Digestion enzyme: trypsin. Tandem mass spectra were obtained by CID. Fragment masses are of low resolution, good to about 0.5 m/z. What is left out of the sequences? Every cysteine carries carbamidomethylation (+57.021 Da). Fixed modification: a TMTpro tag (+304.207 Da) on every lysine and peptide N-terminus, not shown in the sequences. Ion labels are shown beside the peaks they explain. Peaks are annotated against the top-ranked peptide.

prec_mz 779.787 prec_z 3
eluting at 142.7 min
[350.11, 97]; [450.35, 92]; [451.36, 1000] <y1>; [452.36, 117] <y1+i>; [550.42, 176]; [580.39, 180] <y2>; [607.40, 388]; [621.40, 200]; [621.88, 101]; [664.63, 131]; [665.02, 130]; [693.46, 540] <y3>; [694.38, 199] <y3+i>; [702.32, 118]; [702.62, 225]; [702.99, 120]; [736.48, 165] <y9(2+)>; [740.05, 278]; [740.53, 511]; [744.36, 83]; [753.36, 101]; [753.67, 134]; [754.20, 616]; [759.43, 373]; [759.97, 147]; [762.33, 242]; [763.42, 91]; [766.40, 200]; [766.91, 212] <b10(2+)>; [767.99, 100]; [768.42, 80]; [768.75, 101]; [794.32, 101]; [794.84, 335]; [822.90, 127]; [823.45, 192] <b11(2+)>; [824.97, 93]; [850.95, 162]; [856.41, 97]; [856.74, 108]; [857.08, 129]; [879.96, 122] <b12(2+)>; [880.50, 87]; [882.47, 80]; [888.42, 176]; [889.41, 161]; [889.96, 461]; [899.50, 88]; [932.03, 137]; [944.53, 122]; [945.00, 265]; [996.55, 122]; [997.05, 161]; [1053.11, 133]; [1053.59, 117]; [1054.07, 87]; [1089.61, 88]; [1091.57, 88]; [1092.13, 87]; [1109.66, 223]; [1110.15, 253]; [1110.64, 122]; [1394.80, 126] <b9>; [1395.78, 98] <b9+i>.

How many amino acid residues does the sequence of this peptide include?
14 amino acid residues.

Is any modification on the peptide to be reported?
No, there is none to report.

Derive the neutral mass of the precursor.
2336.339 Da, from (m/z − 1.00728) × 3.

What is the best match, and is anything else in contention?
* ILFSTWNLDHIIEK (near certain)

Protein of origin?
DNA fragmentation factor subunit beta (DFFB, O76075), residues 251 to 264.

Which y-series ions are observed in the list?
y1, y2, y3 and y9.

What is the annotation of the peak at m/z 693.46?
The annotation at m/z 693.46 is y3, which stands for the last 3 residues (IEK), charge 1+.

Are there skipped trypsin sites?
Zero missed sites.